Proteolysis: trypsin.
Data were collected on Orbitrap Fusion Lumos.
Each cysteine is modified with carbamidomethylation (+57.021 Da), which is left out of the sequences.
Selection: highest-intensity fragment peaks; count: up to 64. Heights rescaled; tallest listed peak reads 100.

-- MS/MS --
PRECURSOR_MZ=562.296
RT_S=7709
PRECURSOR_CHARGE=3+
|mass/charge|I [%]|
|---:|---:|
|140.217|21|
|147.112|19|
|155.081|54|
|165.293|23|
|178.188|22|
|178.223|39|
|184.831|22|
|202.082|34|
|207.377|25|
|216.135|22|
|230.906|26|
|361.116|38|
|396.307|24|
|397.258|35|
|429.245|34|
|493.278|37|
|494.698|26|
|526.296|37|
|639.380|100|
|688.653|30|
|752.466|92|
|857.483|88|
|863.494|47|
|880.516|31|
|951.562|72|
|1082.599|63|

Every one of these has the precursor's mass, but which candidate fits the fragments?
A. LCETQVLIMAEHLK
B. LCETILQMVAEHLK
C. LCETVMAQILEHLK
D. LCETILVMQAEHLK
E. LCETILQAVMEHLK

Option: C; peptide: LCETVMAQILEHLK.

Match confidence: 0.99
Matched peaks: 147.112: y1+; 397.258: y3+; 493.278: internal ILEH; 526.296: y4+; 639.380: y5+; 752.466: y6+; 863.494: y7-NH3+; 880.516: y7+; 951.562: y8+; 1082.599: y9+